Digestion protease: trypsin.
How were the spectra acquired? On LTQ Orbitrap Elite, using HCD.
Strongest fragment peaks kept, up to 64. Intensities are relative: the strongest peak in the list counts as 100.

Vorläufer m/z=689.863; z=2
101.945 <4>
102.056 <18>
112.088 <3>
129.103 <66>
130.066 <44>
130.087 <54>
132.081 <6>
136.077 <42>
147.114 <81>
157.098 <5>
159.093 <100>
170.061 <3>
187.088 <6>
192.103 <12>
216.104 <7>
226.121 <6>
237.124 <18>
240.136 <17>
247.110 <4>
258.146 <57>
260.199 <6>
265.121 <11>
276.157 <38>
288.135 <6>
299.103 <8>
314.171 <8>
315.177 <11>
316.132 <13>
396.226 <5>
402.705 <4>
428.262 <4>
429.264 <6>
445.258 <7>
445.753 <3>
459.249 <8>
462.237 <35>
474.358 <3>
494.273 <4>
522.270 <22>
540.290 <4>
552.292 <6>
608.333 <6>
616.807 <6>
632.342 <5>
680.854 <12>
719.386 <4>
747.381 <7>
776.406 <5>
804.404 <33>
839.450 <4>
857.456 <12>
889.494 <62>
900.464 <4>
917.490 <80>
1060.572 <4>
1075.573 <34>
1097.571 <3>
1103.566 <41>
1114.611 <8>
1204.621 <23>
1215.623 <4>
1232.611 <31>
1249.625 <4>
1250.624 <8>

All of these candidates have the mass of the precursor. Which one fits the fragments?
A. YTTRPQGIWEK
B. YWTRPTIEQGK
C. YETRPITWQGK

A (YTTRPQGIWEK).

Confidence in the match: 99%
Peak labels: {"y1": 147.114, "y2": 276.157, "y3": 462.237, "y5": 632.342, "y7": 857.456, "y9": 1114.611, "y10++": 608.333, "b2": 265.121, "b4": 522.270, "b6": 747.381, "b7": 804.404, "b7++": 402.705, "b8": 917.490, "b8++": 459.249, "b9": 1103.566, "b9++": 552.292, "b10": 1232.611, "b10++": 616.807, "y1-H2O": 129.103, "y1-NH3": 130.087, "y2-H2O": 258.146, "y7-H2O": 839.450, "y9-NH3": 1097.571, "b2-H2O": 247.110, "b8-NH3": 900.464, "a2": 237.124, "a4": 494.273, "a6": 719.386, "a7": 776.406, "a8": 889.494, "a9": 1075.573, "a10": 1204.621, "parent-H2O++": 680.854, "internal PQ": 226.121, "internal WE-CO": 288.135, "internal WE": 316.132, "internal PQGI": 396.226, "immonium E": 102.056, "immonium R-NH3": 112.088, "immonium Y": 136.077, "immonium W": 159.093}